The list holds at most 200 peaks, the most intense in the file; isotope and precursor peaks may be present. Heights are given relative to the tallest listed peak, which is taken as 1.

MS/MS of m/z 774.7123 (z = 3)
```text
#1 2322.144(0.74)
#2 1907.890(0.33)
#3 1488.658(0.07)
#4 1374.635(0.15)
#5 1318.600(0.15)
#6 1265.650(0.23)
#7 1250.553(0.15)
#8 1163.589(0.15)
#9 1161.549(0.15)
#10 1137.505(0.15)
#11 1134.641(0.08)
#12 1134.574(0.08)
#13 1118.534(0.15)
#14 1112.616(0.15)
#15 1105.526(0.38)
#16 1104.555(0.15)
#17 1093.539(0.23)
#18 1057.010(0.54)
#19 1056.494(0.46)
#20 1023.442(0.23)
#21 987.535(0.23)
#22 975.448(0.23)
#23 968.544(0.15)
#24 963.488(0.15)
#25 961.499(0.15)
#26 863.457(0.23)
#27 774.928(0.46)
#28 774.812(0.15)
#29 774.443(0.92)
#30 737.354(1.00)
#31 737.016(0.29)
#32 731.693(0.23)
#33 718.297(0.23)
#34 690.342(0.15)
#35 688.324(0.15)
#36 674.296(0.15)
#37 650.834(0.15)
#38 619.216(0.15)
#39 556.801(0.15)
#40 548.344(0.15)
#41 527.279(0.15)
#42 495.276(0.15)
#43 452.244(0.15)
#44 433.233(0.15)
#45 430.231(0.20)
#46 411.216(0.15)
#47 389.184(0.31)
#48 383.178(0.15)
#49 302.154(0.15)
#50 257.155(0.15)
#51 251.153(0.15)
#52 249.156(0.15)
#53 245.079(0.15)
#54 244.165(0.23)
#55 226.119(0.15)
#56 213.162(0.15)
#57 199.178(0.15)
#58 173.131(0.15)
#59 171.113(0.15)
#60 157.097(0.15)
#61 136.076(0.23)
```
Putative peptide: IPGFSETTDFDHIKWHYTK [good, 90%]
Modified residues: none; Elemental formula: C109H152N26O31; Mass error: +1.5 ppm; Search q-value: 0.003; Precursor neutral mass: 2321.115 Da
Annotated peaks:
136.08 imm Y
556.80 y8²⁺
674.30 b12²⁺
737.02 y18³⁺
1056.49 y17²⁺
1907.89 y15

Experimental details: Experimental condition: organism: Schwanniomyces etchellsii; strain: CECT 11406; material: yeast cells. Protein digestion was performed with trypsin. The data come from TripleTOF 6600+.